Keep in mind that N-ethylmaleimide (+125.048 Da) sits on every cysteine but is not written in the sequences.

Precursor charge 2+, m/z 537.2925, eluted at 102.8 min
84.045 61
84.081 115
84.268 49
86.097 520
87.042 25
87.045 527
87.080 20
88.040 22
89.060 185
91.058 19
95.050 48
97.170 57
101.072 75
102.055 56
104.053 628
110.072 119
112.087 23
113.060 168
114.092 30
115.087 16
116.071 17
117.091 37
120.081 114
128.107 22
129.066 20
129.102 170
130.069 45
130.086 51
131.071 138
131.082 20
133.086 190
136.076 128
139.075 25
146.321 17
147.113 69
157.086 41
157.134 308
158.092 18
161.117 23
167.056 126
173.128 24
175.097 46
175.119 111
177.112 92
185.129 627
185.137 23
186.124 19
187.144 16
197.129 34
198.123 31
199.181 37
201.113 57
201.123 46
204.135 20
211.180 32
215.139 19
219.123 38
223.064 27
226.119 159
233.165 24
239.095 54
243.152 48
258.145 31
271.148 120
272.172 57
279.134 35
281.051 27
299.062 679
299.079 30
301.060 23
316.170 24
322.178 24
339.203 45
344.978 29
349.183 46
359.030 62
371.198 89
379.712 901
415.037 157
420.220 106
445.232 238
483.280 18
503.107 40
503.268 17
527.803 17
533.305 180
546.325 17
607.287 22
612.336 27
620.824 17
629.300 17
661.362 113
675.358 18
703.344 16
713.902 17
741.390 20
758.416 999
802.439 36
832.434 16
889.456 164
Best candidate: ALMPQLASSR (almost certain)
Elemental formula: C45H80N14O14S; Theoretical neutral mass: 1072.5699 Da; Precursor mass error: +0.5 ppm; Share of listed intensity explained: 53%; Source protein: Cullin-associated NEDD8-dissociated protein 1 (Cand1, Q9VKY2); Organism: Drosophila melanogaster; Stretches of unproven order: A1-L2
Peak assignments: 84.045 imm Q-17, 86.097 imm L/I, 101.072 imm Q, 104.053 imm M, 112.087 imm R-17, 157.134 a2, 158.092 y1-17, 175.119 y1, 185.129 b2, 198.123 int(PQ-28), 226.119 int(PQ), 316.170 b3, 322.178 y6-18^2, 339.203 int(PQL), 349.183 y3, 371.198 y7-17^2, 379.712 y7^2, 420.220 y4, 445.232 y8^2, 533.305 y5, 661.362 y6, 741.390 y7-17, 758.416 y7, 889.456 y8

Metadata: The sample material stems from Drosophila melanogaster. Recorded for this sample: strain: S2R+; material: cells; genotype: control knockdown (lacZ dsRNA). Protein cleavage by trypsin. Peptides were fragmented with HCD and the spectra were recorded on Q Exactive Plus.